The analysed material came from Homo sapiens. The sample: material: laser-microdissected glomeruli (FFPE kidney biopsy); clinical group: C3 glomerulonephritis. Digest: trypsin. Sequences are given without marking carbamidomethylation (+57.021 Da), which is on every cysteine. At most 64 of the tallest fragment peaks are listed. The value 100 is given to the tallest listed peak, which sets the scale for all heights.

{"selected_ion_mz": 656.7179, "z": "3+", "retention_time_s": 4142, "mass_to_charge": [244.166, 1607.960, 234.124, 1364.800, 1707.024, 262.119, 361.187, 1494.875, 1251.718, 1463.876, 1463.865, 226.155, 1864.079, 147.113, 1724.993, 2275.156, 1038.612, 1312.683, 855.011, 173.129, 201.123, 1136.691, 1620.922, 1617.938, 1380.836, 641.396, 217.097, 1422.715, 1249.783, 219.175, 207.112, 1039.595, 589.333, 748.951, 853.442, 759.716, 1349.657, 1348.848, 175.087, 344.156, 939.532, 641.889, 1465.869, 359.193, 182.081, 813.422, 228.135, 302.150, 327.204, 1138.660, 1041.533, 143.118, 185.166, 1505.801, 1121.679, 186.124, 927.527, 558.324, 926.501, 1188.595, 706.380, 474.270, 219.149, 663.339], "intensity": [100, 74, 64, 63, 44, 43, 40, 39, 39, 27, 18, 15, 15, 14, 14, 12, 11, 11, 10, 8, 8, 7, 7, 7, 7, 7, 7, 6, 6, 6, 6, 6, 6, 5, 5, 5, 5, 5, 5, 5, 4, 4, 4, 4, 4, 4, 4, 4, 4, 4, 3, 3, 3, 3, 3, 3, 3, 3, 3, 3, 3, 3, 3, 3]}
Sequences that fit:
* NFVINVVNRLGAIAKDPK (0.99)
Modified residues: none
Calculated monoisotopic mass: 1967.1316 Da
Bonds covered: 8 of 17
From protein: Collagen alpha-2(VI) chain (COL6A2, P12110)
Position in protein: 636-653
Observed mass: 1967.132 Da
Order not shown by the fragments: N1-F2, V6-I13, A14-K15
Fragment ions: {"y2": 244.17, "y15": 1607.96, "a2": 234.12, "y16": 1707.02, "b2": 262.12, "b3": 361.19, "y14": 1494.88, "y2-H2O": 226.16, "y1": 147.11, "b16": 1724.99, "y13": 1380.84, "b3-NH3": 344.16, "y3": 359.19, "internal IN": 228.14, "y6-H2O^2": 327.20, "y5": 558.32, "b4": 474.27}